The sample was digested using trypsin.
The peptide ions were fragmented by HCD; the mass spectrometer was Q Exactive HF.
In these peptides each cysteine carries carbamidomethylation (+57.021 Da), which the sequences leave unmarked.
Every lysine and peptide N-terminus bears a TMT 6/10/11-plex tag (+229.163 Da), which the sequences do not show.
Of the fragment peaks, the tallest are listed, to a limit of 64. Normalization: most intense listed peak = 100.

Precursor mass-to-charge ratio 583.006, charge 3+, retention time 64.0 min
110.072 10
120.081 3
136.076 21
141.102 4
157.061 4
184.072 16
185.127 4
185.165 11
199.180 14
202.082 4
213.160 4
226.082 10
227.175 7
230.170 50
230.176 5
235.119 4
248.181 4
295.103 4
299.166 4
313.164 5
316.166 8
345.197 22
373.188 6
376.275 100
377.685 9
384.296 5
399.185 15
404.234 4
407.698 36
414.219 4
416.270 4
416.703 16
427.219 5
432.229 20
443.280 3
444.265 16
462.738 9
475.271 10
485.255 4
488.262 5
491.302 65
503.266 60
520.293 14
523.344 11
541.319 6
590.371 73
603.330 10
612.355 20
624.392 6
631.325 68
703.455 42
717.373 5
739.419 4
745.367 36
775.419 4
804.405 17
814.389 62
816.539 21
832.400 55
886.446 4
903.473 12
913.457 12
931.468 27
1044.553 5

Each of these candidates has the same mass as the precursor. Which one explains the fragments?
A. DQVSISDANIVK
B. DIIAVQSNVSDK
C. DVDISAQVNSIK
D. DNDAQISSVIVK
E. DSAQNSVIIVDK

Candidate E. Per candidate, the matched b and y ions number 2 for A, 3 for B, 3 for C, 3 for D and 13 for E.

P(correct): 99%
Fragment ions: 376.275 y1 | 590.371 y3 | 631.325 b4 | 491.302 y2 | 814.389 b6-H2O | 503.266 b3 | 832.400 b6 | 230.170 intact tag | 703.455 y4 | 745.367 b5 | 931.468 b7 | 345.197 b1 | 816.539 y5 | 432.229 b2 | 804.405 a6 | 184.072 NS-H2O internal | 199.180 II-CO internal | 903.473 a7 | 913.457 b7-H2O | 185.165 VI-CO internal | 475.271 a3 | 603.330 a4 | 227.175 II internal | 1044.553 b8 | 717.373 a5 | 213.160 VI internal | 202.082 NS internal | 404.234 a2 | 485.255 b3-H2O | 414.219 b2-H2O